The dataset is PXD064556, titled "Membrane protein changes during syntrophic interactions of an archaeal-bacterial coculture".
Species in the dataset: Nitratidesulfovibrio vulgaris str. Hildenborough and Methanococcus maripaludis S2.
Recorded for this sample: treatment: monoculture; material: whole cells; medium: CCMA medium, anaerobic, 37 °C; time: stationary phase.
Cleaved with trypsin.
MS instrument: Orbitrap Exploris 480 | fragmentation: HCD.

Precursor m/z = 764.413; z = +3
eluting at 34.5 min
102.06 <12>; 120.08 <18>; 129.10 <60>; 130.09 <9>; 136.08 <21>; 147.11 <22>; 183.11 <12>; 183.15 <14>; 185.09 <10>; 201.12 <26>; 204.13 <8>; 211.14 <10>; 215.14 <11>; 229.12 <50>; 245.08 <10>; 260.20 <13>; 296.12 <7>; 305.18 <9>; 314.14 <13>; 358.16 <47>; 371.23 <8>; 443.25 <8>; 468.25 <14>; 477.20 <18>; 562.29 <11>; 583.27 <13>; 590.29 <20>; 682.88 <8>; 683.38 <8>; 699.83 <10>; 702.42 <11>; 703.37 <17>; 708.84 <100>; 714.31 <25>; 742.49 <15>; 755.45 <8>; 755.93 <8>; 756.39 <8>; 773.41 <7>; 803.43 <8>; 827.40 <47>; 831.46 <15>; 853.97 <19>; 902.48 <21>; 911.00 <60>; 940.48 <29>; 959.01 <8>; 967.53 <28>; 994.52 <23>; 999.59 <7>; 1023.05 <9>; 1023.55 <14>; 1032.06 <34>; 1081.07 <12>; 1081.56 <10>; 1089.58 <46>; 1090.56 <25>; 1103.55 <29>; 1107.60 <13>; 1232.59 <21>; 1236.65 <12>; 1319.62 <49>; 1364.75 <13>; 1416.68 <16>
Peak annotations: 147.11 = y_1 +K | 260.20 = y_2 +L | 702.42 = y_6 | 831.46 = y_7 +E | 994.52 = y_8 +Y | 1107.60 = y_9 +L | 1236.65 = y_10 +E | 1364.75 = y_11 +K | 682.88 = y_11 2+ | 853.97 = y_14 2+ +TQI | 911.00 = y_15 2+ +N | 967.53 = y_16 2+ +I | 1032.06 = y_17 2+ +E | 1089.58 = y_18 2+ +D | 229.12 = b_2 +LD | 358.16 = b_3 +E | 129.10 = y_1-H2O | 130.09 = y_1-NH3 | 371.23 = y_3-H2O | 902.48 = y_15-NH3 2+ | 959.01 = y_16-NH3 2+ | 1023.05 = y_17-H2O 2+ | 1023.55 = y_17-NH3 2+ | 1081.07 = y_18-NH3 2+ | 201.12 = a_2 | 245.08 = internal DE | 102.06 = imm. E | 136.08 = imm. Y | 683.38 = y_11 2+ M+1
Sequence: LDEINTQIKELYENAKELK
How sure: confident, 99%
Mods: none
Formula: C101H167N25O35
Monoisotopic mass: 2290.2056 Da
Share of listed intensity explained: 50%
Backbone bonds with an ion: 13 of 18
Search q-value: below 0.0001
Protein: Phosphoserine phosphatase (MMP0542, Q6LZT1)
Location: 19-37
Protein's organism: Methanococcus maripaludis
Order not shown by the fragments: T6-I8, N14-E17
Probable co-eluting peptide: IPSEYILMDYTGK (2+, m/z 765.38): 204.13 = y_2 | 211.14 = b_2 | 305.18 = y_3 | 468.25 = y_4 | 583.27 = y_5 | 590.29 = b_5 | 703.37 = b_6 | 827.40 = y_7 | 940.48 = y_8 | 1103.55 = y_9 | 1232.59 = y_10 | 1319.62 = y_11 | 1416.68 = y_12